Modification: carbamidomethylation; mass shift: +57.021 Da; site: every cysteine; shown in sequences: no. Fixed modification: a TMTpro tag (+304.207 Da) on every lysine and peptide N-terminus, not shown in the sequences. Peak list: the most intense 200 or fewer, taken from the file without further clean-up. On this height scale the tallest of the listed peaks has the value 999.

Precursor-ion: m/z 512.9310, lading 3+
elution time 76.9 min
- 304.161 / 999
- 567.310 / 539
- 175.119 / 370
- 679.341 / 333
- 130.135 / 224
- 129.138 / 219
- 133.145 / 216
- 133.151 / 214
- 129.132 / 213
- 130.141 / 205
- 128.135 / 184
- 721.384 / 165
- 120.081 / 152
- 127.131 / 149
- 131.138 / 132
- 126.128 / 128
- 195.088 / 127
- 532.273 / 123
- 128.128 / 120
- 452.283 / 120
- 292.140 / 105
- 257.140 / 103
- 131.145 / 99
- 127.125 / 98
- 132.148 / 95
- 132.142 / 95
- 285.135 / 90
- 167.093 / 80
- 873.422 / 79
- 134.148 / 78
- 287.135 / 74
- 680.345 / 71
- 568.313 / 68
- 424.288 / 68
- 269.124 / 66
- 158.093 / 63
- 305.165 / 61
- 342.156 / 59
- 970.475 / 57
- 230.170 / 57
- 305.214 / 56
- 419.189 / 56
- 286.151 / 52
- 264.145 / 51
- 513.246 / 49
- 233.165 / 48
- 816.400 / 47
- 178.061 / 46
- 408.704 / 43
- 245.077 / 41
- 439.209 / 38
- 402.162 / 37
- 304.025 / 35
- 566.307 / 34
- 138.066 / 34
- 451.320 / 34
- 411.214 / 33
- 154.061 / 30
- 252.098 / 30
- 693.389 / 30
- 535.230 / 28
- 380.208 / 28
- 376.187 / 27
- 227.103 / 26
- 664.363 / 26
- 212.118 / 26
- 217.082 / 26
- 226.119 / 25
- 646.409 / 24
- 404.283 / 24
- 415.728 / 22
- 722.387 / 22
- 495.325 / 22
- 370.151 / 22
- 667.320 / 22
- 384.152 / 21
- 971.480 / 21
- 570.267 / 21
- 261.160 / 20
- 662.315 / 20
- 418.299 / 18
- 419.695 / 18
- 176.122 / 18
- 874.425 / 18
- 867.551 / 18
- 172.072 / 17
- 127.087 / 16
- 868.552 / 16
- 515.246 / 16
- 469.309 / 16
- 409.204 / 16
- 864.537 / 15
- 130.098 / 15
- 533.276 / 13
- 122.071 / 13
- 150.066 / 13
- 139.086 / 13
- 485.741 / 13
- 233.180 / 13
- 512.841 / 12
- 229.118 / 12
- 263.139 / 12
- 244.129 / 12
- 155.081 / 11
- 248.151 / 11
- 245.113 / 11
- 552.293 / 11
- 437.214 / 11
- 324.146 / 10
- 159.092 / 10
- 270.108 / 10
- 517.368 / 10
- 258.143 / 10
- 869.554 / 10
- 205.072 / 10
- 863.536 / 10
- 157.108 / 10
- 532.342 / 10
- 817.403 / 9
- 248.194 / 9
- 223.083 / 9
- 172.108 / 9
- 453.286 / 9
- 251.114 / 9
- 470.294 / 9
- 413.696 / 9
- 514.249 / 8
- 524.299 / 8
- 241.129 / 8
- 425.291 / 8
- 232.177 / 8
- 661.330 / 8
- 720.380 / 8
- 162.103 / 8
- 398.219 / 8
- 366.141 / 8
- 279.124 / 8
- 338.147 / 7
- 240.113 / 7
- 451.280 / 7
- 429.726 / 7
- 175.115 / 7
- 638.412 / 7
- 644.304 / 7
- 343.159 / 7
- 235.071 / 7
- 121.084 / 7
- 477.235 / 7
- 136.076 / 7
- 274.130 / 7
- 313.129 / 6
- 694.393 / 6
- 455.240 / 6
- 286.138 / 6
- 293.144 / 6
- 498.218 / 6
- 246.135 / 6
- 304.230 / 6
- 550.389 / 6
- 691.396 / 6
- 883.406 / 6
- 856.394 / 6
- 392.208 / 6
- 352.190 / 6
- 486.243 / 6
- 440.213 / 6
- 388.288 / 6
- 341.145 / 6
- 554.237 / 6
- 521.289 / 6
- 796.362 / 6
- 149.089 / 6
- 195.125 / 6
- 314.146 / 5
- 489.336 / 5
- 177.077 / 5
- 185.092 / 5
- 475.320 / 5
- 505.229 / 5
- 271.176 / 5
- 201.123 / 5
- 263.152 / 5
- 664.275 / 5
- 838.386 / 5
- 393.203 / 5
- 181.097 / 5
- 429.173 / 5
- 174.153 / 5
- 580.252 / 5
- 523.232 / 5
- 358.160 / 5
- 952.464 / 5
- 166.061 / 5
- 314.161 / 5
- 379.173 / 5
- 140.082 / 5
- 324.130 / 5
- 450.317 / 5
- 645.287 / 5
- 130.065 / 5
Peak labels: imm(F) 120.081; imm(F) M+1 121.084; reporter 126.128; int PG-CO 127.087; reporter 127.125; reporter 127.131; reporter 128.128; reporter 128.135; reporter 129.132; reporter 129.138; reporter 130.135; reporter 130.141; reporter 131.138; reporter 131.145; reporter 132.142; reporter 132.148; reporter 133.145; reporter 133.151; reporter 134.148; int PG 155.081; y1-H2O 157.108; y1-NH3 158.093; int GH-CO 167.093; y1 175.119; y1 M+1 176.122; int GH 195.088; int LD-CO 201.123; int DE-CO 217.082; int LD 229.118; int FL-CO 233.165; int DE 245.077; int HF-CO 257.140; int HF-CO M+1 258.143; int FL 261.160; int DPG 270.108; int HF 285.135; int HF M+1 286.138; y2-H2O 286.151; y2-NH3 287.135; int PGH 292.140; int PGH M+1 293.144; y2 304.161; y2 M+1 305.165; tag ion 305.214; int GHF 342.156; int GHF M+1 343.159; int LDE 358.160; int FLD 376.187; int HFL 398.219; y3-NH3 402.162; y6++ 408.704; y6++ M+1 409.204; y3 419.189; a1 424.288; a1 M+1 425.291; b5++ 429.726; y7++ 437.214; int PGHF 439.209; int PGHF M+1 440.213; b1 452.283; b1 M+1 453.286; int GHFL 455.240; y8++ 485.741; y8++ M+1 486.243; int FLDE 505.229; int HFLD 513.246; int HFLD M+1 514.249; y4-NH3 515.246; y4 532.273; y4 M+1 533.276; int PGHFL 552.293; b2 567.310; b2 M+1 568.313; y5-H2O 661.330; y5-NH3 662.315; b3 664.363; int PGHFLD 667.320; y5 679.341; y5 M+1 680.345; a4 693.389; a4 M+1 694.393; b4 721.384; b4 M+1 722.387; y6 816.400; y6 M+1 817.403; y7-NH3 856.394; y7 873.422; y7 M+1 874.425; y8-H2O 952.464; y8 970.475; y8 M+1 971.480
Rank 1: FDPGHFLDER
Confidence in the match: very strong, 99%
Modifications: only the fixed ones; Monoisotopic mass: 1535.7693 Da; Protein: Cytochrome P450 2C11 (Cyp2c11, P08683)

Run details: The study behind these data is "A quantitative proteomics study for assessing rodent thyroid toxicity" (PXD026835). Organism(s): Rattus norvegicus. Sample conditions: strain: Wistar (RjHan:WI), male; material: liver; fraction: 1. The proteins were cleaved with trypsin. Precursors were fragmented using HCD; instrument: Q Exactive HF.